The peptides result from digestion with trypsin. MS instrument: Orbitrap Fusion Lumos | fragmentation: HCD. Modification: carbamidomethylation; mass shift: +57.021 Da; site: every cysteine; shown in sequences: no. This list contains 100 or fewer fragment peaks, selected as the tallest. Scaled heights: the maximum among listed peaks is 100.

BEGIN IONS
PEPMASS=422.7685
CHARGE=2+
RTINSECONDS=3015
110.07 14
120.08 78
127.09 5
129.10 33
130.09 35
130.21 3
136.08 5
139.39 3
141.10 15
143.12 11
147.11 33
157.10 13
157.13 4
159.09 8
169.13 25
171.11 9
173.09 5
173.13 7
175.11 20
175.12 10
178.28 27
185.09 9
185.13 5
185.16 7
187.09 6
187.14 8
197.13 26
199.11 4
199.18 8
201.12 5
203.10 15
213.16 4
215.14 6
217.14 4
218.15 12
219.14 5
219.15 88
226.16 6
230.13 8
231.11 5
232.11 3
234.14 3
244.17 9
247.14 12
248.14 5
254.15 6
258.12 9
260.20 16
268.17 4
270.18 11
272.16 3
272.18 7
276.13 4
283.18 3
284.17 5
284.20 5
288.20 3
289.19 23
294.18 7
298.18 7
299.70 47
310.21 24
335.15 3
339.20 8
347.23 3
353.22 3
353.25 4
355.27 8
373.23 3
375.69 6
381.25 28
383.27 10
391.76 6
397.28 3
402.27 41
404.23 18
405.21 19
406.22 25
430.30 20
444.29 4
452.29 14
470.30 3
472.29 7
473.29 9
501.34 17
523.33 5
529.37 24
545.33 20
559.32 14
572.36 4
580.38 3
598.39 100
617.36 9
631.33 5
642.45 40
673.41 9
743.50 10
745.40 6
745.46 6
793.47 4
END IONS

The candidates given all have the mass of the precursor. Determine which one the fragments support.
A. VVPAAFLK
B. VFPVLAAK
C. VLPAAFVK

Option B.

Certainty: firm
Ions assigned: y1 (147.11) | y2 (218.15) | y3 (289.19) | y4 (402.27) | y5 (501.34) | y6 (598.39) | y6²⁺ (299.70) | y7 (745.46) | y7²⁺ (373.23) | b2 (247.14) | y1-H2O (129.10) | y1-NH3 (130.09) | y2-NH3 (201.12) | y3-NH3 (272.16) | a2 (219.15) | VLA internal (284.20) | PVL internal (310.21) | PVLA internal (381.25) | PVLAA internal (452.29) | immonium F (120.08)